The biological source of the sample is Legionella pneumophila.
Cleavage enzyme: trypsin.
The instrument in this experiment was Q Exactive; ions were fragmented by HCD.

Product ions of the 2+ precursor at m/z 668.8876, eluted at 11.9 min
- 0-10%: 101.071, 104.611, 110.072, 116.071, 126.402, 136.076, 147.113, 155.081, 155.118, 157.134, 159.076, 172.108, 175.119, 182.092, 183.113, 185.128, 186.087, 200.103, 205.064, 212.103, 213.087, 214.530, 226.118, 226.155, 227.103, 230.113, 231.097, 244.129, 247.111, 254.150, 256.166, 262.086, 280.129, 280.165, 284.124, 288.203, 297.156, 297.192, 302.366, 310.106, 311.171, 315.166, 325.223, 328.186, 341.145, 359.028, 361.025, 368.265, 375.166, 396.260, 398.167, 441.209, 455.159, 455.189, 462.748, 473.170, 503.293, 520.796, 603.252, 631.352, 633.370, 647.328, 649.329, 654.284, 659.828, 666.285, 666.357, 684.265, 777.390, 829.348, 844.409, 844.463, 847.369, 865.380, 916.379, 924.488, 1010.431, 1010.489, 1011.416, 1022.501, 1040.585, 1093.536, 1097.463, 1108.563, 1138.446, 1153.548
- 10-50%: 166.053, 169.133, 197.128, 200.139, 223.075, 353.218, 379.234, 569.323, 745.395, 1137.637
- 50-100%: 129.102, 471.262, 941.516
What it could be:
1. AKPVPVNQSQLR (very strong, 99%)
PTMs: none
Molecular formula: C58H101N19O17
Error: -1.2 ppm
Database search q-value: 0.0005
Neutral mass: 1335.761 Da
Order not shown by the fragments: S9-Q10
Assignments: imm. Q 101.071, int(PV-CO) 169.133, y1 175.119, b2-NH3 183.113, int(PV) 197.128, b2 200.139, int(KP) 226.155, b3-NH3 280.165, y2 288.203, b3 297.192, int(PVN) 311.171, int(KPV) 325.223, a4 368.265, b4-NH3 379.234, b4 396.260, y8-NH3²⁺ 462.748, y8²⁺ 471.262, y4 503.293, y9²⁺ 520.796, y10²⁺ 569.323, y5 631.352, y11²⁺ 633.370, y6 745.395, y7 844.463, y8-NH3 924.488, y8 941.516, y9 1040.585, y10 1137.637